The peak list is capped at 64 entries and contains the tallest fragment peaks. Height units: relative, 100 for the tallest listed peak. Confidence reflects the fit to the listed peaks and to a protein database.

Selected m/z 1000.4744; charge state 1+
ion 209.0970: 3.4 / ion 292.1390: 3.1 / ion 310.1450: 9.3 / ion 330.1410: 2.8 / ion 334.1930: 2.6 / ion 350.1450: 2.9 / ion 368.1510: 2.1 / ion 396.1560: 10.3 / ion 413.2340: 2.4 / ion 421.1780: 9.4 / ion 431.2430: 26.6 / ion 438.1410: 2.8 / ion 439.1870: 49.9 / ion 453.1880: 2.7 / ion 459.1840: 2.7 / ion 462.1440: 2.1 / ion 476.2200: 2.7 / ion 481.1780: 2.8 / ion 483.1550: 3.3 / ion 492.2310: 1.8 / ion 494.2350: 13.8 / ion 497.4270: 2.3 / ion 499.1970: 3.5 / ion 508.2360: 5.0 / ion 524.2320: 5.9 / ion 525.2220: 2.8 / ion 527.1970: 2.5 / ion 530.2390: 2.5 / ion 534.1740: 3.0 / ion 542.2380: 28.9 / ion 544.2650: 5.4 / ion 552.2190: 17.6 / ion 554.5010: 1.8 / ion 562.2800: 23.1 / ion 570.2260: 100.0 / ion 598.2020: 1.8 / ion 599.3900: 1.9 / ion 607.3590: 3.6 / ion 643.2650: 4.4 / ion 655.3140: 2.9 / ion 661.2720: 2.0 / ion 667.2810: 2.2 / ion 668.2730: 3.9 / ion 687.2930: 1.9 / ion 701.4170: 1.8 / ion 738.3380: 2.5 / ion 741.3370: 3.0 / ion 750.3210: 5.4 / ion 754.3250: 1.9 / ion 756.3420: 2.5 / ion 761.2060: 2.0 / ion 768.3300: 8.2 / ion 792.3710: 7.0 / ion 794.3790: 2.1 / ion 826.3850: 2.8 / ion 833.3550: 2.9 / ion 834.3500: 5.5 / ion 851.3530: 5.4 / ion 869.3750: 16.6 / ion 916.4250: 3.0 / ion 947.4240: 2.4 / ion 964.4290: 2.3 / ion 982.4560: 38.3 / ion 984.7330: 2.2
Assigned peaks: 334.1930 y3; 431.2430 y4; 562.2800 y5; 792.3710 y7; 209.0970 b2; 310.1450 b3; 439.1870 b4; 570.2260 b5; 667.2810 b6; 768.3300 b7; 869.3750 b8; 413.2340 y4-H2O; 544.2650 y5-H2O; 421.1780 b4-H2O; 552.2190 b5-H2O; 750.3210 b7-H2O; 851.3530 b8-H2O; 542.2380 a5; 982.4560 precursor-H2O; 330.1410 MPT internal; 350.1450 HTE-H2O internal; 368.1510 HTE internal; 459.1840 TEMP internal; 499.1970 HTEM internal
Rank 1: AHTEMPTTL (99%)
Modified residues: none | Calculated mass: 999.4695 Da | Precursor mass error: -2.4 ppm | Matched intensity: 74% | Bond coverage: 7 of 8 | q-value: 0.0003 | From protein: Spectrin beta chain, non-erythrocytic 1 (SPTBN1, Q01082) | Protein's organism: Homo sapiens | Neutral mass: 999.467 Da | Stretches of unproven order: A1-H2

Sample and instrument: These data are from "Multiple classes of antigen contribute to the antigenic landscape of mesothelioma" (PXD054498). Taxon: Homo sapiens. Sample conditions: material: pleural effusion cells; clinical group: epithelioid malignant pleural mesothelioma; extract: HLA class I peptides (W6/32 immunoprecipitation). Enzyme field: none; sample not digested. Data were collected on Bruker Daltonics timsTOF series.